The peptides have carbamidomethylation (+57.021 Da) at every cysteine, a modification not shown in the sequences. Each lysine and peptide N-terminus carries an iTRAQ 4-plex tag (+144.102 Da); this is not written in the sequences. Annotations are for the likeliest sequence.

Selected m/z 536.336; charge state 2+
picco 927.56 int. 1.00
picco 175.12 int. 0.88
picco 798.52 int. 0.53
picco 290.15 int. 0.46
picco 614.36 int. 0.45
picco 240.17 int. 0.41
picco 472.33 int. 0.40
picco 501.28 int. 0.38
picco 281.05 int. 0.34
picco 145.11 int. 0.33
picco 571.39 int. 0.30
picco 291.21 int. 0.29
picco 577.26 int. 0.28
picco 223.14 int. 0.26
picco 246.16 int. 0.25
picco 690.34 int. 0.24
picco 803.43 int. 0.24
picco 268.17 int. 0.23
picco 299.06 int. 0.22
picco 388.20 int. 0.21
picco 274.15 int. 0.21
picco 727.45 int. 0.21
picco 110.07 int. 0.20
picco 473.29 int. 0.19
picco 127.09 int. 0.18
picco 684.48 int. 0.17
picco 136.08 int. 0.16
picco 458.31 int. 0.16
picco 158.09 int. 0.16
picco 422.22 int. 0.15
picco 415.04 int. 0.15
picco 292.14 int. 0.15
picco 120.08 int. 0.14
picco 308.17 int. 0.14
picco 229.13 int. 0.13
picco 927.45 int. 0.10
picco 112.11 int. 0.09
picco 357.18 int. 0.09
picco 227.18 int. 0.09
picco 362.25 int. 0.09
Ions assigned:
- 175.12: y_1
- 798.52: y_7
- 614.36: b_4
- 501.28: b_3
- 145.11: cleaved tag
- 571.39: y_5
- 246.16: y_2
- 388.20: b_2
- 274.15: b_1
- 727.45: b_5
- 473.29: a_3
- 684.48: y_6
- 458.31: y_4
- 158.09: y_1-NH3
- 229.13: y_2-NH3
Match: ENLLLVAR
Certainty: confident
Calculated monoisotopic mass: 1070.6570 Da; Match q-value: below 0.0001; Source protein: Dynein axonemal heavy chain 2 (Dnah2, P0C6F1); Residues: 708-715; Species: Mus musculus; Measured neutral mass: 1070.657 Da; Stretches of unproven order: none

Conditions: The sample originates from Mus musculus. Sample details: material: sperm; itraq mix: Cmtm4 knockout and wild type. The sample was digested using trypsin. Measurements were performed with Q Exactive as the instrument.